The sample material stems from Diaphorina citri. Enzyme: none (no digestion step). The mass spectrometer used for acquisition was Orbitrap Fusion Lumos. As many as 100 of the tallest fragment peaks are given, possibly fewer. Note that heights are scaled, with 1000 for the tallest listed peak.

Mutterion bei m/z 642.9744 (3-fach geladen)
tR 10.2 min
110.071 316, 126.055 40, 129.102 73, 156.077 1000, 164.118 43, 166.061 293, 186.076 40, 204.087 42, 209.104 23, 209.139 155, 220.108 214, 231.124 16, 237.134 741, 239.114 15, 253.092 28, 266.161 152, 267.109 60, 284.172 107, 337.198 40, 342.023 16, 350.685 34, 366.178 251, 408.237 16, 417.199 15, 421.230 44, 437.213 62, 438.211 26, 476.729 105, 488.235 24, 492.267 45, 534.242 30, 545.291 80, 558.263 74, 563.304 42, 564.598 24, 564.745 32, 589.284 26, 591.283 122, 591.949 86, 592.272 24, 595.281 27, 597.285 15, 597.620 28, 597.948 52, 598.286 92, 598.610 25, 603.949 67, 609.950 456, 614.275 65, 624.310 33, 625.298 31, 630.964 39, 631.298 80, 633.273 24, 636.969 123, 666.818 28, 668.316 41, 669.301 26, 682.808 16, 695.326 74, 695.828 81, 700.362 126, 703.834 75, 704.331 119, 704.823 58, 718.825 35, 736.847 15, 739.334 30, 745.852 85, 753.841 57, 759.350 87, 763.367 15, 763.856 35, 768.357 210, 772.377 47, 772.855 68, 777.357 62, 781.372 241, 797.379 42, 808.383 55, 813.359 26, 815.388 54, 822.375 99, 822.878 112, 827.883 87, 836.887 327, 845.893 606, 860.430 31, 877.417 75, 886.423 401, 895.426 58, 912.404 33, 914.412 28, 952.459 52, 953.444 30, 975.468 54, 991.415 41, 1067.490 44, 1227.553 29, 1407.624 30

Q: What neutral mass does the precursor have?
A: Multiplying (m/z − 1.00728) by 3 gives a neutral mass of 1925.901 Da.

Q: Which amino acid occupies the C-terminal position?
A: H, histidine.

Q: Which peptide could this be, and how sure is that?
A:
1) VHEATGHKDHDHAAHKH, probability 0.99

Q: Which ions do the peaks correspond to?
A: 156.077: y1 | 237.134: b2 | 845.893: y15²⁺ | 609.950: y16³⁺ | 886.423: b16²⁺ | 836.887: y15-H2O²⁺ | 110.071: immonium H | 366.178: b3 | 781.372: y14²⁺ | 209.139: a2 | 266.161: y2-H2O | 700.362: y6 | 636.969: p-H2O³⁺ | 822.878: b15²⁺ isotope | 284.172: y2 | 476.729: y8²⁺ | 822.375: b15²⁺ | 598.286: y10²⁺ | 745.852: y13²⁺ | 695.828: y12²⁺ isotope | 877.417: b16-H2O²⁺ | 695.326: y12²⁺ | 772.855: y14-NH3²⁺ | 614.275: b11²⁺ | 437.213: b4 | 267.109: internal-HE | 753.841: b14²⁺ | 975.468: b9 | 815.388: y7 | 952.459: y8 | 492.267: y4 | 421.230: y3 | 797.379: y7-H2O | 563.304: y5 | 337.198: internal-AHK | 350.685: y6²⁺ | 860.430: b8 | 534.242: y9²⁺ | 1227.553: b11 | 914.412: y16²⁺ | 253.092: internal-DH | 666.818: y11²⁺ | 595.281: b6 | 813.359: b15-H2O²⁺ | 589.284: y10-H2O²⁺ | 438.211: internal-GHKD | 488.235: b9²⁺ | 209.104: internal-HA | 408.237: internal-AAHK | 682.808: b12²⁺ | 736.847: y13-H2O²⁺ | 239.114: internal-HE-CO | 417.199: internal-HAAH